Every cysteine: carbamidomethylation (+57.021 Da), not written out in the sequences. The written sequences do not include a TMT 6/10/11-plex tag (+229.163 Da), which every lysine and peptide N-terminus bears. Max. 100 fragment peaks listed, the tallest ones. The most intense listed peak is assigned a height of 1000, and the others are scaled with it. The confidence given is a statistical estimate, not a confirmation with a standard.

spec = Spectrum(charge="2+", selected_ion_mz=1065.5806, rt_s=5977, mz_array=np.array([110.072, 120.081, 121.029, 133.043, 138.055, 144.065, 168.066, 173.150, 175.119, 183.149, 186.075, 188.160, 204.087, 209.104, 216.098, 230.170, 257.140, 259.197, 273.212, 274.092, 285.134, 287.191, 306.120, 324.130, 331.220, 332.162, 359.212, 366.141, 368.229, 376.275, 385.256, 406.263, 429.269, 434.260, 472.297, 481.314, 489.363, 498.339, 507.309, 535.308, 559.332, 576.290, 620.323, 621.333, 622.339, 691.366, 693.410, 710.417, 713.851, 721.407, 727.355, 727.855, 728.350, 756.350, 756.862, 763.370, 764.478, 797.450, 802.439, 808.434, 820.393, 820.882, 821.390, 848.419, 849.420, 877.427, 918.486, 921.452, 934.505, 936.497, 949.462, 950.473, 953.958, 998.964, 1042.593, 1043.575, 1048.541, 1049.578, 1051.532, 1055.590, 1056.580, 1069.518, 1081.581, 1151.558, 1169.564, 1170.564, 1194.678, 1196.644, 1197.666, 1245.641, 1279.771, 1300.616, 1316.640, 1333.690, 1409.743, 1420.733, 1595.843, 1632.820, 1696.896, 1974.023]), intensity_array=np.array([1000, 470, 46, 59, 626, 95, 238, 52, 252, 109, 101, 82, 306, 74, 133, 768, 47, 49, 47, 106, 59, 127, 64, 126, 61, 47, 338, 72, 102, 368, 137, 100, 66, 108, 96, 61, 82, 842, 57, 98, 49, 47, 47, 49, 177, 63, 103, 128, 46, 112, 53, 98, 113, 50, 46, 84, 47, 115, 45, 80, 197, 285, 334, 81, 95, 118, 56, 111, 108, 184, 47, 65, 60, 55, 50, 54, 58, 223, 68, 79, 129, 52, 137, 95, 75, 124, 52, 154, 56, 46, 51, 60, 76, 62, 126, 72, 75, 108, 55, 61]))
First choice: GFTSVSQIFHSPDLPIR
Certainty: near certain, 99%
Lower-ranked matches: n/a
Mods: only the fixed ones; Molecular formula: C95[13C]4H153N24[15N]O27; Theoretical neutral mass: 2129.1472 Da; Precursor mass error: -0.3 ppm; Explained intensity: 50%; Protein: Serpin family G member 1 (SERPING1, A0A8P0NZC4); Organism: Canis lupus; Measured neutral mass: 2129.147 Da; Order not shown by the fragments: P12-D13, P15-I16
Ions assigned: [(110.072, "immonium H"), (120.081, "immonium F"), (175.119, "y1"), (216.098, "internal SQ"), (230.170, "intact tag"), (257.140, "internal FH-CO"), (259.197, "a1"), (285.134, "internal FH"), (287.191, "b1"), (368.229, "y3-NH3"), (385.256, "y3"), (406.263, "a2"), (434.260, "b2"), (481.314, "y4-NH3"), (498.339, "y4"), (507.309, "a3"), (535.308, "b3"), (622.339, "b4"), (693.410, "a5"), (710.417, "y6"), (721.407, "b5"), (797.450, "y7"), (808.434, "b6"), (918.486, "b7-H2O"), (934.505, "y8"), (936.497, "b7"), (1049.578, "b8"), (1056.580, "p-H2O 2+"), (1081.581, "y9"), (1194.678, "y10"), (1196.644, "b9"), (1333.690, "b10"), (1409.743, "y12"), (1420.733, "b11"), (1595.843, "y14"), (1632.820, "b13"), (1696.896, "y15")]

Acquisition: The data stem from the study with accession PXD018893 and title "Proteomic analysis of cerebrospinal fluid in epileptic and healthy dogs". Organism of origin: Canis lupus familiaris. Experimental condition: material: cerebrospinal fluid. The protease here was trypsin. Which instrument? Q Exactive Plus.